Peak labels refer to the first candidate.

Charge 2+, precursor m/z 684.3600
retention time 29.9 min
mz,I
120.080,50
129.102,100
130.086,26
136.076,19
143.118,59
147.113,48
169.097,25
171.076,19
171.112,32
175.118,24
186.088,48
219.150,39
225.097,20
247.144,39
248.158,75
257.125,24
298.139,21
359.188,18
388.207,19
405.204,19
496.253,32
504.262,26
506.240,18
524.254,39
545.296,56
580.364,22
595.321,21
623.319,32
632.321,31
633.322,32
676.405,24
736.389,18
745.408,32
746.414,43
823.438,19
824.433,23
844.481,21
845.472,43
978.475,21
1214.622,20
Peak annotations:
mz,ion
147.11,y1
248.16,y2
545.30,y5
632.32,y6
745.41,y7
844.48,y8
171.11,b2
524.25,b5
623.32,b6
736.39,b7
823.44,b8
129.10,y1-H2O
130.09,y1-NH3
359.19,y3-H2O
506.24,b5-H2O
143.12,a2
496.25,a5
595.32,a6
169.10,internal-PA
225.10,internal-SH
298.14,internal-PAE
Likeliest peptide: GIESHVLSPAETK
Match probability: 99%
Close rivals: nothing close
Modifications: none
Formula: C59H98N16O21
Calculated monoisotopic mass: 1366.7092 Da
Backbone bonds with an ion: 7 of 12
Protein: Sarcosine dehydrogenase, mitochondrial (Sardh, Q99LB7)
Species: Mus musculus
Order not shown by the fragments: G1-I2, E3-H5, P9-E11

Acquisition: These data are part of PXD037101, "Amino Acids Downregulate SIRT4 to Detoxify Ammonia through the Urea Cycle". This one is from Mus musculus. Recorded for this sample: material: liver; extract: carbamyl-lysine peptide immunoenrichment. The peptides come from proteins digested with trypsin. Run on Orbitrap Fusion Lumos, fragmented with HCD.